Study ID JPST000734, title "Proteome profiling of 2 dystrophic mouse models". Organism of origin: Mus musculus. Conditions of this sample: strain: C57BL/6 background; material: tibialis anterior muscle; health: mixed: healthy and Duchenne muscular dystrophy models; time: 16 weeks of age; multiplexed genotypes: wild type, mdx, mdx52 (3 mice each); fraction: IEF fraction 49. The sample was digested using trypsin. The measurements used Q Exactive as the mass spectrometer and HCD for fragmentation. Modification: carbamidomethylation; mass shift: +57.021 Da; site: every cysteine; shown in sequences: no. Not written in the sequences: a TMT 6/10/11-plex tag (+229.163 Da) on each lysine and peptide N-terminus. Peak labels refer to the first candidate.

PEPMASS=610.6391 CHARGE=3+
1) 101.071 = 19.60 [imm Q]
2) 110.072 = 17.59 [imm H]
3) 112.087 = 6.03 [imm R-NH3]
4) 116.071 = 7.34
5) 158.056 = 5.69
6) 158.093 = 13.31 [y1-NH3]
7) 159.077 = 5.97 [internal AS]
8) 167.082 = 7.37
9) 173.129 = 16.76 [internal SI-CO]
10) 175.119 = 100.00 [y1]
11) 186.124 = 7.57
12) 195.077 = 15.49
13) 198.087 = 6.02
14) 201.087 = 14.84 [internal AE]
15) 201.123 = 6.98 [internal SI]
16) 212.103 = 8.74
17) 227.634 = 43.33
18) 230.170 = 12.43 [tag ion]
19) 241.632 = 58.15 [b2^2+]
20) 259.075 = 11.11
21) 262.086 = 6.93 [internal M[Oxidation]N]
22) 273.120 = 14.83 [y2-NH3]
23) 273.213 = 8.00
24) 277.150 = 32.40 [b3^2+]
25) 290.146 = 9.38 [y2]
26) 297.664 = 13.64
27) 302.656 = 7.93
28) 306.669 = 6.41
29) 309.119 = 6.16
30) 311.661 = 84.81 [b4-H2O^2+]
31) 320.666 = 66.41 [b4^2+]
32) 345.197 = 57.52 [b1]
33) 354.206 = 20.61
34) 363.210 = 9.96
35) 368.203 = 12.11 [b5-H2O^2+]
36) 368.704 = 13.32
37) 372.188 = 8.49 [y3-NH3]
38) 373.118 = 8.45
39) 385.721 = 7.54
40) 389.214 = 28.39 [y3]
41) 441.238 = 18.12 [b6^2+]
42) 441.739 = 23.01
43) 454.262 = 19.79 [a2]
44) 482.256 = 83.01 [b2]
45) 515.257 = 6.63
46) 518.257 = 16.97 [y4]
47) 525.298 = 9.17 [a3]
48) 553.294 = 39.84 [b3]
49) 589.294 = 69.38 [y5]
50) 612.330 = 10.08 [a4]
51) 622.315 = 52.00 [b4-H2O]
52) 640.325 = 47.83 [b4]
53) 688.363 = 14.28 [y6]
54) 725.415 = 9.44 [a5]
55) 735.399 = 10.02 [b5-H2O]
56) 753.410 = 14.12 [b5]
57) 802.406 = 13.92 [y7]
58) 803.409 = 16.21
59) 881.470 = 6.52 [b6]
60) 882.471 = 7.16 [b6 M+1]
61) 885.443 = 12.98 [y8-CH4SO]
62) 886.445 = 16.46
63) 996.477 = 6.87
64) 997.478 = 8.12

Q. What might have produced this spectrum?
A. DHASIQM[Oxidation]NVAEVDR [99%]

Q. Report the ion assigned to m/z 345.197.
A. mz=345.197; ion=b1; description=the first residue (D), charge 1+

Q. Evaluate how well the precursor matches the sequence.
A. Theoretical m/z = 610.6386, thus error = +0.8 ppm.

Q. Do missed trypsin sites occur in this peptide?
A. Missed cleavages: none.